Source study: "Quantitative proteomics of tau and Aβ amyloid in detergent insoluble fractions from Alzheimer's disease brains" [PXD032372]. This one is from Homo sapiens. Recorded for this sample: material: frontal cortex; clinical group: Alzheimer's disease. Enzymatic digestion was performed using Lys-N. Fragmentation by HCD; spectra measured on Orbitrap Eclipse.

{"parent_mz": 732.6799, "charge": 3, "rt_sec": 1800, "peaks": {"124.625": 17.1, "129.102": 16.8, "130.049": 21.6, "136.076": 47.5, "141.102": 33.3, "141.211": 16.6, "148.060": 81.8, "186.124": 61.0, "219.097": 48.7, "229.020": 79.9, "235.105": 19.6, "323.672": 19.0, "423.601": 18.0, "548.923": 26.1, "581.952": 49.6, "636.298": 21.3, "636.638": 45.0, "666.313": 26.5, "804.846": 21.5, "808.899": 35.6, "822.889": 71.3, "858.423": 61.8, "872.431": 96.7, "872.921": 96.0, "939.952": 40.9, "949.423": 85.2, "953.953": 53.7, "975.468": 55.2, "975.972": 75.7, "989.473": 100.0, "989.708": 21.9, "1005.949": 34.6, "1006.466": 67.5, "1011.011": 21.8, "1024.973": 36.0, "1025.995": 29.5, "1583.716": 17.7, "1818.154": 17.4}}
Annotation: y1 +E = 148.060; y2 +A = 219.097; y17^2+ = 949.423; y18^2+ +I = 1005.949; b1 +[Carbamidomethyl]-K = 186.124; b14^2+ = 822.889; b15^2+ +V = 872.431; b16^2+ +Y = 953.953; b17^2+ +A = 989.473; b18^2+ +A = 1024.973; y1-H2O = 130.049; b2-H2O^2+ = 141.102; immonium Y = 136.076
Best candidate: [Carbamidomethyl]-KIGGSERC[Carbamidomethyl]PRC[Carbamidomethyl]SQAVYAAE - 35% or K[Carbamidomethyl]IGGSERC[Carbamidomethyl]PRC[Carbamidomethyl]SQAVYAAE - 5% or none of these - 60%
Observed mass: 2195.018 Da